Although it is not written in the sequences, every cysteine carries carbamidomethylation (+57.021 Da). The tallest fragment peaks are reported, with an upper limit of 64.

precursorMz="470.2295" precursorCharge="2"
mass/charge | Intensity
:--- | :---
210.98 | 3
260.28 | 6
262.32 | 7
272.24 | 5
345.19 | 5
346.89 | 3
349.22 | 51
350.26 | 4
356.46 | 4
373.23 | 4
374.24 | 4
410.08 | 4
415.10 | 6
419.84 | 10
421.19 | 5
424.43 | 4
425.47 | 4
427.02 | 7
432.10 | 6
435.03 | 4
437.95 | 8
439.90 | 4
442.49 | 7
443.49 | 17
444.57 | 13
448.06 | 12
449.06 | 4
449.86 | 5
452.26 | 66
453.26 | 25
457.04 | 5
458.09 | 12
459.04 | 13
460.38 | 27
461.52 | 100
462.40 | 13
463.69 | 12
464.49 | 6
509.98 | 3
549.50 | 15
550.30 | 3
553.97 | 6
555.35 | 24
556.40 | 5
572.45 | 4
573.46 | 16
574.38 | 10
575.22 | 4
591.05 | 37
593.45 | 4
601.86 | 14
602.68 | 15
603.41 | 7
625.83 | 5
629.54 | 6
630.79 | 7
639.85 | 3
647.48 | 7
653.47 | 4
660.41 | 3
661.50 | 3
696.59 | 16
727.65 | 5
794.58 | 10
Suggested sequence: ENFSLSSR
Probability: 0.98
Modified residues: none | Chemical formula: C39H62N12O15 | Mass error: -1.4 ppm | Matched intensity: 34% | Bond coverage: 4 of 7 | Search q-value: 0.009 | Order not shown by the fragments: E1-N2, S4-L5, S7-R8
Fragment annotation: 262.32 -> y2 | 349.22 -> y3 | 549.50 -> y5 | 696.59 -> y6 | 373.23 -> b3-18 | 374.24 -> b3-17 | 460.38 -> b4-18 | 573.46 -> b5-18 | 660.41 -> b6-18 | 461.52 -> prec-18^2+ | 350.26 -> y3 isotope | 550.30 -> y5 isotope

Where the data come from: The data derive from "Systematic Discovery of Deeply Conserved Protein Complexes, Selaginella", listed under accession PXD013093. Species of origin: Selaginella moellendorffii. Recorded for this sample: run type: fraction series; material: green tissue; extract: native protein extract, size exclusion chromatography; fraction: SEC fraction 33. Digestion: trypsin. Spectra were acquired on Orbitrap Fusion Lumos. Fragment masses are of low resolution, good to about 0.5 m/z.